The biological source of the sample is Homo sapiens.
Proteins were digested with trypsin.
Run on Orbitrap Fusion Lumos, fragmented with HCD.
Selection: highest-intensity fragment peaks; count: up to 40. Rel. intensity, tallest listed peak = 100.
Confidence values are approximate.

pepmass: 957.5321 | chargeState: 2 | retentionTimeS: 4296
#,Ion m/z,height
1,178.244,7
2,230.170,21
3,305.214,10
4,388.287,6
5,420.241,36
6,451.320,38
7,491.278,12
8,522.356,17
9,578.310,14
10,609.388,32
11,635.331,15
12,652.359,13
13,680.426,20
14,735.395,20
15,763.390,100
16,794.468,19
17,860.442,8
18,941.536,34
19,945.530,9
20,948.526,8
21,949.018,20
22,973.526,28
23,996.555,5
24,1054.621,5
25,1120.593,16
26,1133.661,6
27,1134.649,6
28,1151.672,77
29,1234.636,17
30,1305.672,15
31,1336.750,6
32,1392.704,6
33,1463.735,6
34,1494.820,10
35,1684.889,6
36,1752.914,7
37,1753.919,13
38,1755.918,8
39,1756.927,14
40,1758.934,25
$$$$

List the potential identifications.
- [TMTpro]-DASGQPIFNASAK[TMTpro] | high

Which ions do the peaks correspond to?
305.214 (tag ion) | 420.241 (b1) | 451.320 (y1) | 491.278 (b2) | 522.356 (y2) | 578.310 (b3) | 609.388 (y3) | 635.331 (b4) | 680.426 (y4) | 735.395 (a5) | 763.390 (b5) | 794.468 (y5) | 860.442 (b6) | 941.536 (y6) | 945.530 (a7) | 948.526 (parent-H2O²⁺) | 949.018 (parent-NH3²⁺) | 973.526 (b7) | 1054.621 (y7) | 1120.593 (b8) | 1133.661 (y8-H2O) | 1134.649 (y8-NH3) | 1151.672 (y8) | 1234.636 (b9) | 1305.672 (b10) | 1336.750 (y10) | 1392.704 (b11) | 1463.735 (b12) | 1494.820 (y12)

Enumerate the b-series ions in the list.
b1, b2, b3, b4, b5, b6, b7, b8, b9, b10, b11 and b12.

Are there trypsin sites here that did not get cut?
Count: 0.

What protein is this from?
NF-kappa-B-repressing factor (NKRF, O15226), residues 323 to 335.

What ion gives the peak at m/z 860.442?
That's b6 at m/z 860.442, in other words the first 6 residues (DASGQP), charge 1+.